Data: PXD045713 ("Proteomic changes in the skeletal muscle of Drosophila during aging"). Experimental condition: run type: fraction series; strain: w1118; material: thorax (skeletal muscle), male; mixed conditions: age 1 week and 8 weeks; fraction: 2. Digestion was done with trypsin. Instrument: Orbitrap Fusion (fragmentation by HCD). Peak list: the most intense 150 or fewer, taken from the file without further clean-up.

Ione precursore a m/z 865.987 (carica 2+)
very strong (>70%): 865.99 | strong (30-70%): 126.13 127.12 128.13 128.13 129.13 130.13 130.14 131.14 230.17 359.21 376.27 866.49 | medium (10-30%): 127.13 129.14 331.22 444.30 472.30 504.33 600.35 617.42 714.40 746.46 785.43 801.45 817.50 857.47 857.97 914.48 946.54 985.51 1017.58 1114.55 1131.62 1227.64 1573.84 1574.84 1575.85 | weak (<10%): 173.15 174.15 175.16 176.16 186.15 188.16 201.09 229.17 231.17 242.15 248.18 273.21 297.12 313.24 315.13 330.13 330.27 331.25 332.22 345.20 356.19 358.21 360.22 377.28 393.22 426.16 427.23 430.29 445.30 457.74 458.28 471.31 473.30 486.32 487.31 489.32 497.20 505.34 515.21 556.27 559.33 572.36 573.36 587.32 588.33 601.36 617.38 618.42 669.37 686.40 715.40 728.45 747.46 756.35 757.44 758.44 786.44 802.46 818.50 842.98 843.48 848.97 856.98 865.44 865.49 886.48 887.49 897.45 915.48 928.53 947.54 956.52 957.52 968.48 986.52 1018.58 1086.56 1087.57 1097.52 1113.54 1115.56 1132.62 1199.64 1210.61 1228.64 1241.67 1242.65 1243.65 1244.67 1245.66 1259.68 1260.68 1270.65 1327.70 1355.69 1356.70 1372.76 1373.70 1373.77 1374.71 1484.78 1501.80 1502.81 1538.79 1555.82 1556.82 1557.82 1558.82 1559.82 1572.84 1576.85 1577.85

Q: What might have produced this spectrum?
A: {"(tmt)-ELQNAEAELQK(tmt)": "99%"}

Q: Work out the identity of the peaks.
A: {"865.99": "precursor++", "230.17": "tag ion", "866.49": "precursor++ isotope", "359.21": "b1", "129.13": "reporter ion", "128.13": "reporter ion", "131.14": "reporter ion", "376.27": "y1", "128.13": "reporter ion", "130.13": "reporter ion", "130.14": "reporter ion", "126.13": "reporter ion", "127.12": "reporter ion", "600.35": "b3", "914.48": "b6", "127.13": "reporter ion", "129.14": "reporter ion", "1114.55": "b8", "472.30": "b2", "617.42": "y3", "714.40": "b4", "504.33": "y2", "817.50": "y5", "331.22": "a1", "785.43": "b5", "857.47": "precursor-NH3++", "985.51": "b7", "746.46": "y4", "1131.62": "y8", "1017.58": "y7", "1227.64": "b9", "946.54": "y6", "857.97": "precursor-NH3++ isotope", "444.30": "a2", "1115.56": "b8 isotope", "915.48": "b6 isotope", "1372.76": "y10", "572.36": "a3", "757.44": "a5", "1259.68": "y9", "886.48": "a6", "1355.69": "b10", "856.98": "precursor-H2O++", "818.50": "y5 isotope", "686.40": "a4", "986.52": "b7 isotope", "487.31": "y2-NH3", "1086.56": "a8", "1132.62": "y8 isotope", "1242.65": "y9-NH3", "618.42": "y3 isotope", "1228.64": "b9 isotope", "601.36": "b3 isotope", "1018.58": "y7 isotope", "360.22": "b1 isotope", "786.44": "b5 isotope", "1097.52": "b8-NH3", "1356.70": "b10 isotope", "715.40": "b4 isotope", "1260.68": "y9 isotope", "473.30": "b2 isotope", "947.54": "y6 isotope", "231.17": "tag ion isotope", "928.53": "y6-H2O", "897.45": "b6-NH3", "747.46": "y4 isotope", "377.28": "y1 isotope", "505.34": "y2 isotope", "957.52": "a7", "242.15": "int. LQ", "1373.77": "y10 isotope", "728.45": "y4-H2O", "1243.65": "y9-NH3 isotope", "486.32": "y2-H2O", "201.09": "int. AE", "968.48": "b7-NH3", "1087.57": "a8 isotope", "1199.64": "a9", "1241.67": "y9-H2O", "1210.61": "b9-NH3", "573.36": "a3 isotope", "887.49": "a6 isotope", "758.44": "a5 isotope", "297.12": "int. NAE-H2O", "332.22": "a1 isotope", "427.23": "int. LQNA", "356.19": "int. LQN", "330.13": "int. EAE", "315.13": "int. NAE", "445.30": "a2 isotope", "1327.70": "a10"}